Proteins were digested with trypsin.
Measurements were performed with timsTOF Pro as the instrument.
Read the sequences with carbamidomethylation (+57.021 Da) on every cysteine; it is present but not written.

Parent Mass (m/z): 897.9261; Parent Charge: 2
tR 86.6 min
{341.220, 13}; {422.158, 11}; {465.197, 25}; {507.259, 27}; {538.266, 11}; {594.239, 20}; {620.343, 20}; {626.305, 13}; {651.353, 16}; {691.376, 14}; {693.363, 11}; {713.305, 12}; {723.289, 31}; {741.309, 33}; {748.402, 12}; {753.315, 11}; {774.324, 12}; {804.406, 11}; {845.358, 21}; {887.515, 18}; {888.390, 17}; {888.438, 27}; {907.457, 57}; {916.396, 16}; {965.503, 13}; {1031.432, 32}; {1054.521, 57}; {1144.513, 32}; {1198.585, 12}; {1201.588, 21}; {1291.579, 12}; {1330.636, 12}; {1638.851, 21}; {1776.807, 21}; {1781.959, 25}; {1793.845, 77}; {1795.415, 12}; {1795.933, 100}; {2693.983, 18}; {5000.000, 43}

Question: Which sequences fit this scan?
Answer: LINYFIDAAYECFR (prob. 99%)

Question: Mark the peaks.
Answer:
774.324	y5+
845.358	y6+
916.396	y7+
1031.432	y8+
1144.513	y9+
1291.579	y10+
341.220	b3+
651.353	b5+
465.197	y3-NH3+
594.239	y4-NH3+
538.266	internal INYF

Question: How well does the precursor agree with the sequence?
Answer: That is an error of -3.9 ppm, since the calculated m/z is 897.9296.